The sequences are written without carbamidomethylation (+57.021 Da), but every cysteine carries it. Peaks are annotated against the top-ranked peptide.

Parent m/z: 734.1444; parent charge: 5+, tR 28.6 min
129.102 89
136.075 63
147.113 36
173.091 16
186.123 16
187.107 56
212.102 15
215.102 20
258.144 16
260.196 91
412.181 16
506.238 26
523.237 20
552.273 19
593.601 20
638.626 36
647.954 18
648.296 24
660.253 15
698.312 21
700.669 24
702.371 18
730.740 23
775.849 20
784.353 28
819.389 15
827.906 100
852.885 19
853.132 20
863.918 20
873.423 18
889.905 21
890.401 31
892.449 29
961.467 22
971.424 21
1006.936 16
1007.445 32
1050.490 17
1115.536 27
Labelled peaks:
| m/z | ion |
|---|---|
| 147.113 | y1+ +K |
| 260.196 | y2+ +I |
| 1115.536 | y9+ |
| 827.906 | y14++ |
| 552.273 | y14+++ |
| 700.669 | y18+++ |
| 215.102 | b2+ +DV |
| 784.353 | b13++ |
| 523.237 | b13+++ |
| 889.905 | b15++ +PN |
| 593.601 | b15+++ |
| 971.424 | b16++ +Y |
| 647.954 | b16+++ |
| 129.102 | y1-H2O+ |
| 819.389 | y14-NH3++ |
| 187.107 | a2+ |
| 730.740 | precursor-NH3^5 |
| 212.102 | internal-PN |
| 258.144 | internal-EK |
| 412.181 | internal-PANE |
| 136.075 | imm Y |
| 890.401 | b15++ M+1 |
Likeliest peptide: DVNKQEEKNEDHTPNYAPANEKN(deam)GNYYKDIK, moderate, 75%; or DVNKQEEKNEDHTPNYAPANEKNGN(deam)YYKDIK, very weak, 15%
Protein match: Equatorin (EQTN, Q9NQ60)
Protein positions: 36-66

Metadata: Source organism: Homo sapiens. Recorded for this sample: material: ejaculated spermatozoa. Spectra were acquired by HCD fragmentation.